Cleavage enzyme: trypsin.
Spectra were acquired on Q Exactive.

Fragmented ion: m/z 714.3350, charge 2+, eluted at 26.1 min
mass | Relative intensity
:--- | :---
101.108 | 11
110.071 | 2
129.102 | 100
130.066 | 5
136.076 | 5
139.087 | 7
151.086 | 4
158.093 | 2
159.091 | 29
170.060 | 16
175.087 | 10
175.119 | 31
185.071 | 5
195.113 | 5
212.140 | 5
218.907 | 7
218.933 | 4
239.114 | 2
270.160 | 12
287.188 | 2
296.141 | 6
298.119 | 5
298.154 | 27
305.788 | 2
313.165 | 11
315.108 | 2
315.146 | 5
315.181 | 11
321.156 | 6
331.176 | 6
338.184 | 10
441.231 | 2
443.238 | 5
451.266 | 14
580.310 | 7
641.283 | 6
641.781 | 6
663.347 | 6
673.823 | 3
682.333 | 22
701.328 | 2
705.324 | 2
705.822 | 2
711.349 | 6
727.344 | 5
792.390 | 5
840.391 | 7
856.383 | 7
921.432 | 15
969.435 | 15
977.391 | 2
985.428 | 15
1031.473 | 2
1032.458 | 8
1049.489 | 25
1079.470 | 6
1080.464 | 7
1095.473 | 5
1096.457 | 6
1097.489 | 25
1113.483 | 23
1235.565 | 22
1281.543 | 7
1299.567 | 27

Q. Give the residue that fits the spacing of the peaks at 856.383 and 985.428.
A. That is a gap of 129.045, so it matches glutamate (E) (residue mass 129.043).

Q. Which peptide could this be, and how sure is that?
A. {"KWQEEM[+15.9949]ELYR": "firm"}

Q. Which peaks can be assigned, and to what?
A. y1+ +R (175.119) | y2+ +Y (338.184) | y3+ +L (451.266) | y4+ +E (580.310) | y5+ +M[+15.9949] (727.344) | y6+ +E (856.383) | y7+ +E (985.428) | y8+ +Q (1113.483) | y9+ +W (1299.567) | b2+ +KW (315.181) | b3+ +Q (443.238) | b5+ +EE (701.328) | b7+ +M[+15.9949]E (977.391) | y1-NH3+ (158.093) | y2-NH3+ (321.156) | y5-CH4SO+ (663.347) | y6-CH4SO+ (792.390) | y7-CH4SO+ (921.432) | y8-CH4SO+ (1049.489) | y8-H2O+ (1095.473) | y8-NH3+ (1096.457) | y9-CH4SO+ (1235.565) | y9-H2O+ (1281.543) | y9-H2O++ (641.283) | y9-NH3++ (641.781) | b2-NH3+ (298.154) | a1+ (101.108) | a2+ (287.188) | precursor-CH4SO++ (682.333) | precursor-H2O++ (705.324) | precursor-NH3++ (705.822) | WQ internal (315.146) | immonium Y (136.076) | immonium W (159.091)

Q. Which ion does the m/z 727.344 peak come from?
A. m/z 727.344 is due to y5+, that is, the last 5 residues (MELYR), charge 1+.

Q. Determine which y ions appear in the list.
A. y1, y2, y3, y4, y5, y6, y7, y8 and y9.